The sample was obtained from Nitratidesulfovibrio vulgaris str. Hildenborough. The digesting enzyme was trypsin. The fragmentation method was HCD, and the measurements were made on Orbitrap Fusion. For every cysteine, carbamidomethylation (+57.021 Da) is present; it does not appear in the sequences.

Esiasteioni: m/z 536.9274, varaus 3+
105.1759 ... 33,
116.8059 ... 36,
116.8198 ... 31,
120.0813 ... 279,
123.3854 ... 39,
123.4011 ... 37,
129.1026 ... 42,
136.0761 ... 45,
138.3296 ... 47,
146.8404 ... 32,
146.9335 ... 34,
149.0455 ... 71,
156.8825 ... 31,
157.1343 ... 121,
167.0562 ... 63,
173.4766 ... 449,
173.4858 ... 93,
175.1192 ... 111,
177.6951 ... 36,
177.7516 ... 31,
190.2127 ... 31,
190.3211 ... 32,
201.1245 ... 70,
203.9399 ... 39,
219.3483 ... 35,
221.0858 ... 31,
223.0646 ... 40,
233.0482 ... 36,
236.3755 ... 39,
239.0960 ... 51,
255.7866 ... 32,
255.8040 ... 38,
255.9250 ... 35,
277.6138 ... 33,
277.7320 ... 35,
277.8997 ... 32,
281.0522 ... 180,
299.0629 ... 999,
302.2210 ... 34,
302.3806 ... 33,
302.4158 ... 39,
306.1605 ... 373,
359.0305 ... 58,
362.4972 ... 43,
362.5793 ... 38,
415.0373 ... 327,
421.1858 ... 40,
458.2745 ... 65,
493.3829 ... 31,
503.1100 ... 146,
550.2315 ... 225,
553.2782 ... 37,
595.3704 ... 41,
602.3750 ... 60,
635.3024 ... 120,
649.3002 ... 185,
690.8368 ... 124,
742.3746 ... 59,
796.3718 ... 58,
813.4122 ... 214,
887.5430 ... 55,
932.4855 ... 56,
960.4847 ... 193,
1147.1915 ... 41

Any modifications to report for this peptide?
No, none.

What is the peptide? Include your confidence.
VELRDEAFVEDMR
Probability: 99%
Could also be: n/a

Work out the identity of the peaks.
- 306.1605: y2
- 120.0813: immonium F
- 550.2315: y4
- 813.4122: b7
- 960.4847: b8
- 649.3002: y5
- 690.8368: y11^2+
- 175.1192: y1
- 201.1245: a2
- 742.3746: b6
- 796.3718: y6
- 932.4855: a8
- 421.1858: y3

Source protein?
Phenylacetate-coenzyme A ligase (paaK-3, Q727W9), residues 372 to 384.

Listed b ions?
b6, b7 and b8.

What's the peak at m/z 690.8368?
That peak, m/z 690.8368, is y11^2+: the last 11 residues (LRDEAFVEDMR), charge 2+.